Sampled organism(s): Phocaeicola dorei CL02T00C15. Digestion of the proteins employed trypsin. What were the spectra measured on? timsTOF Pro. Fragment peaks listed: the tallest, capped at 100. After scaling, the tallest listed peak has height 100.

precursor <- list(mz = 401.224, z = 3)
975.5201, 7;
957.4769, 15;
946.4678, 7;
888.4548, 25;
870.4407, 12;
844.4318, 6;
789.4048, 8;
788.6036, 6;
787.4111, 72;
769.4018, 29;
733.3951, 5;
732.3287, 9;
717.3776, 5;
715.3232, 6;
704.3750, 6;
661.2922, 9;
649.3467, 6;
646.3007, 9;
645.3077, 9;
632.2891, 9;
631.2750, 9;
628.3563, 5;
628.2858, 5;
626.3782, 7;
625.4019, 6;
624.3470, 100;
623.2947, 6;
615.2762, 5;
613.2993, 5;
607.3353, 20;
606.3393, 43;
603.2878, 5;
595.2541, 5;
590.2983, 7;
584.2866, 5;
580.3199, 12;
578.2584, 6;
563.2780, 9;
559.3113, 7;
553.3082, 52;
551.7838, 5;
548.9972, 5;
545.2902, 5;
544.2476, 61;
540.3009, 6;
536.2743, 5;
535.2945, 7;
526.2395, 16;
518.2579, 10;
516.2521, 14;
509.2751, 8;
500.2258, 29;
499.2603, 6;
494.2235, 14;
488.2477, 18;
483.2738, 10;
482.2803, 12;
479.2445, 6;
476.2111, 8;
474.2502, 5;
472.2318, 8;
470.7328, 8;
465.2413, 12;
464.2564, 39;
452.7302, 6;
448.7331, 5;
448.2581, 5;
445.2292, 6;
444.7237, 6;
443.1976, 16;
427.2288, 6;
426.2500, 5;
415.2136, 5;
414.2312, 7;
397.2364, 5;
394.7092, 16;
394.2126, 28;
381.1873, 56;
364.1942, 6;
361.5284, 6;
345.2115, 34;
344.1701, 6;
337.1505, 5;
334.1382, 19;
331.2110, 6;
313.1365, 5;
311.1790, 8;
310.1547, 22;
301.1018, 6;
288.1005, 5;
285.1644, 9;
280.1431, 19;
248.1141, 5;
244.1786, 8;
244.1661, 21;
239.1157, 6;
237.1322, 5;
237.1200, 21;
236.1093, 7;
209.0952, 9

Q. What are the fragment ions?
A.
244.17  y2 +PK
345.21  y3 +T
482.28  y4 +H
553.31  y5 +A
624.35  y6 +A
787.41  y7 +Y
394.21  y7 2+
888.45  y8 +T
444.72  y8 2+
488.25  y9 2+ +S
649.35  b6
464.26  y4-H2O
465.24  y4-NH3
535.29  y5-H2O
536.27  y5-NH3
606.34  y6-H2O
769.40  y7-H2O
870.44  y8-H2O
957.48  y9-H2O
479.24  y9-H2O 2+
239.12  internal HT
381.19  internal AAHT
445.23  y8 2+ M+1

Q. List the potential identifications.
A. LISTYAAHTPK
Est. probability: 99%

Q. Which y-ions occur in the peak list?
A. y2, y3, y4, y5, y6, y7, y8 and y9.

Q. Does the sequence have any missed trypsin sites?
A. No missed cleavages.